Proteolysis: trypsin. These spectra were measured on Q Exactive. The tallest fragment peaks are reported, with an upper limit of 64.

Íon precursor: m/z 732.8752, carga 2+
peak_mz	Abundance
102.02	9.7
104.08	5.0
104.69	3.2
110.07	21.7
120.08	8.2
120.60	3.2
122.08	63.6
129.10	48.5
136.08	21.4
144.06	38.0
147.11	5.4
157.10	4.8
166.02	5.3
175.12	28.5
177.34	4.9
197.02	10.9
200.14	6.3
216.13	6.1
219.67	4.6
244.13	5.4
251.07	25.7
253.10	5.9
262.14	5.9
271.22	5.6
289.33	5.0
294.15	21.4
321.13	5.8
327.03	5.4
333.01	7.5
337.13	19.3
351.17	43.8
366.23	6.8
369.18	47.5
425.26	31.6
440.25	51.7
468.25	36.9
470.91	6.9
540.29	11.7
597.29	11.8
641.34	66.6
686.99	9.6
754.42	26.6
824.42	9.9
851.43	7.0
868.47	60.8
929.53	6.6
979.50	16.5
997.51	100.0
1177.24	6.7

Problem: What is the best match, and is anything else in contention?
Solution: [-17.0265]-QLSGVENITDLHR
Match confidence: confident

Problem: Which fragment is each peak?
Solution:
110.07	Imm-H
129.10	int GV-CO
157.10	int GV
175.12	y1
244.13	int SGV
294.15	b3-H2O
351.17	b4-H2O
369.18	b4
425.26	y3
440.25	a5
468.25	b5
540.29	y4
597.29	b6
641.34	y5
754.42	y6
824.42	b8
851.43	y7-NH3
868.47	y7
979.50	y8-H2O
997.51	y8